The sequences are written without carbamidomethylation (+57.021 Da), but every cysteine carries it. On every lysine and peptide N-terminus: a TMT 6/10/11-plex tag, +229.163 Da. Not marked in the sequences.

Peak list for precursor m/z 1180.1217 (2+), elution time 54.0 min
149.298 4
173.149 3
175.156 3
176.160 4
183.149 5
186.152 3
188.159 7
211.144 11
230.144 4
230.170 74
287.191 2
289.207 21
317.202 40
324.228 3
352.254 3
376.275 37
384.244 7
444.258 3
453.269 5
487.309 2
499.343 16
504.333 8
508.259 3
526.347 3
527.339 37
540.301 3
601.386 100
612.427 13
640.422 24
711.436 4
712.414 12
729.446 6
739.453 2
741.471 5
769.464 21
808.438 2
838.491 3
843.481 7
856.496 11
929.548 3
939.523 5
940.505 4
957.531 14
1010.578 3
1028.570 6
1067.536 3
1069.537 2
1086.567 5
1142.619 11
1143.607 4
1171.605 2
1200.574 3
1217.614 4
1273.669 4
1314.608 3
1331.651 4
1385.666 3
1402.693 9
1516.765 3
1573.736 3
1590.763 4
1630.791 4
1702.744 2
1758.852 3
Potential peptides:
1) SPLIESTANMENNQPQK | 99%
PTMs: only the fixed ones
Theoretical neutral mass: 2358.2255 Da
Precursor error: +1.4 ppm
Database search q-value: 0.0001
Source protein: Protein phosphatase 1 regulatory subunit 12A (Ppp1r12a, Q9DBR7)
Position in protein: 299-315
Protein's organism: Mus musculus
Order not fixed by the main ion series: P2-L3
Peak annotations:
mz,ion
601.386,y3
230.170,tag ion
317.202,b1
376.275,y1
527.339,b3
640.422,b4
769.464,b5
289.207,a1
499.343,a3
957.531,b7
612.427,a4
712.414,y4-NH3
1142.619,b9
211.144,int(PL)
856.496,b6
1402.693,b11
504.333,y2
843.481,y5
729.446,y4
1028.570,b8
183.149,int(PL-CO)
1086.567,y7
453.269,int(PLIE)
939.523,b7-H2O
741.471,a5
711.436,y4-H2O
940.505,y6-NH3
1273.669,b10
1630.791,b13
1331.651,y9
1217.614,y8
1590.763,y12
324.228,int(PLI)
1010.578,b8-H2O
1516.765,b12
838.491,b6-H2O
1200.574,y8-NH3
1385.666,b11-NH3
929.548,a7
540.301,int(PLIES)
1573.736,y12-NH3
1758.852,b14
487.309,y2-NH3
1069.537,y7-NH3
1171.605,prec-NH3²⁺

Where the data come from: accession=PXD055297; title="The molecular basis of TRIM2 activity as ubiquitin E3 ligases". Species listed for the study: Homo sapiens and Mus musculus. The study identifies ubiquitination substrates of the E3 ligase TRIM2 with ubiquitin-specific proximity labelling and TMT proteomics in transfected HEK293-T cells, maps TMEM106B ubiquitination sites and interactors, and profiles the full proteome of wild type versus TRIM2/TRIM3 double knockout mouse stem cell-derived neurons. The sample: method: TMT isobaric labelling, high pH reversed-phase fractionation, nanoLC-MS/MS DDA; fraction: fraction 11. Digestion enzyme: trypsin. The data were collected using HCD fragmentation.